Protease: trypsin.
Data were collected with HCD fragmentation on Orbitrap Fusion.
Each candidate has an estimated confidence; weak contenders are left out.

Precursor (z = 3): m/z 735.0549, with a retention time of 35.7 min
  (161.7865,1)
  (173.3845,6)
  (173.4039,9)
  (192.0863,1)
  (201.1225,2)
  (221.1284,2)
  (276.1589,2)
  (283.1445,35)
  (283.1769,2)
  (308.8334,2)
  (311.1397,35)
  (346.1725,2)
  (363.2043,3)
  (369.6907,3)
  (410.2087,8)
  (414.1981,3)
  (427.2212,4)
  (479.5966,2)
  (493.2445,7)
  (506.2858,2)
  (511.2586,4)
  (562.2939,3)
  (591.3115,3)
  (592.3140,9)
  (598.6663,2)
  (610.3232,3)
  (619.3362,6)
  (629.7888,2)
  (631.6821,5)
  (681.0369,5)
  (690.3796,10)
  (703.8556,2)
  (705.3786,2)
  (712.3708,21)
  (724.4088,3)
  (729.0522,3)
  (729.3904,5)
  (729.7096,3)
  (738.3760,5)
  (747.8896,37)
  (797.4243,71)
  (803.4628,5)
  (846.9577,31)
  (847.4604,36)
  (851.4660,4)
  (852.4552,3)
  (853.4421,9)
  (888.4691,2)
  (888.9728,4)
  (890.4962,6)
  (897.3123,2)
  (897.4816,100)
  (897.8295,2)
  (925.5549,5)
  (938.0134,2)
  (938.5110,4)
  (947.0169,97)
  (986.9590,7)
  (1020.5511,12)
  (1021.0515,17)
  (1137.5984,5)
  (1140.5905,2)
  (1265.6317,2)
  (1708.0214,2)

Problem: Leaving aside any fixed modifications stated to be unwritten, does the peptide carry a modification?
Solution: No, none.

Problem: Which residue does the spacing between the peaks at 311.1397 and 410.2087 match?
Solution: Gap of 99.0690 observed, consistent with residue mass 99.0684 for valine (V).

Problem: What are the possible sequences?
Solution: YFVTVVAGELRDEHELLGR, probability 99%

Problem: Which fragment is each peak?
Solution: 201.1225 int. VT, 283.1445 a2, 311.1397 b2, 410.2087 b3, 493.2445 b4-H2O, 511.2586 b4, 592.3140 b5-H2O, 610.3232 b5, 619.3362 y10^2+, 631.6821 y17^3+, 703.8556 y12-NH3^2+, 712.3708 y12^2+, 724.4088 y6, 729.0522 p-H2O^3+, 729.3904 p-H2O^3+ isotope, 747.8896 y13^2+, 797.4243 y14^2+, 846.9577 y15^2+, 847.4604 y15^2+ isotope, 888.4691 y16-H2O^2+, 888.9728 y16-NH3^2+, 897.4816 y16^2+, 938.0134 y17-H2O^2+, 938.5110 y17-NH3^2+, 947.0169 y17^2+, 1020.5511 y18^2+, 1021.0515 y18^2+ isotope